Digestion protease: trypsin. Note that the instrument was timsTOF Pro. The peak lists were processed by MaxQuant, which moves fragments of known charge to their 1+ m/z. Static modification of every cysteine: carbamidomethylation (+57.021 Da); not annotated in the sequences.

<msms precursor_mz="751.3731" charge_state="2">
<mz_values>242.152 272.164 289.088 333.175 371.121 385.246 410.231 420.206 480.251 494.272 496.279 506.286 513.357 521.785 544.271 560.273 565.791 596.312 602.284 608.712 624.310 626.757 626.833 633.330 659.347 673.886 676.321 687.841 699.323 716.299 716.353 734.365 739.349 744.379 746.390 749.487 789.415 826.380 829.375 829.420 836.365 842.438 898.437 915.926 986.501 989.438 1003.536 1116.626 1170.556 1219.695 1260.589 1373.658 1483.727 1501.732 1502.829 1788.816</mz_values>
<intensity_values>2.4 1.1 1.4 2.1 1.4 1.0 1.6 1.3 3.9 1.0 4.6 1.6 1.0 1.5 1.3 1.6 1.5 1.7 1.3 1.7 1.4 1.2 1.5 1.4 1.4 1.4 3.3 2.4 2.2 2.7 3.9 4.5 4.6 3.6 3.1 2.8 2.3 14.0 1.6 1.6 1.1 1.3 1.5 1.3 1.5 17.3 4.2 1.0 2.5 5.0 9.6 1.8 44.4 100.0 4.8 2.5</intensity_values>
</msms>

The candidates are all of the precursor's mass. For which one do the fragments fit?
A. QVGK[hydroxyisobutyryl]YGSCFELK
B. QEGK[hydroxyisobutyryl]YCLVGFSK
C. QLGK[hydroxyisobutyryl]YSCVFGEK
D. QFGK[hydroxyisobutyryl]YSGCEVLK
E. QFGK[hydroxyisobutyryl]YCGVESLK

Choice C (QLGK[hydroxyisobutyryl]YSCVFGEK). Matched fragment ions of the b and y series: 1 for A, 1 for B, 9 for C, 1 for D and 1 for E.

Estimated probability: 90%
Annotated peaks: b2 (242.15) | y3 (333.18) | LGK[hydroxyisobutyryl] internal (385.25) | y4 (480.25) | b4-NH3 (496.28) | y9++ (602.28) | b5-NH3 (659.35) | y6 (739.35) | y7 (826.38) | y8 (989.44) | y10 (1260.59) | y11 (1373.66) | precursor (1501.73)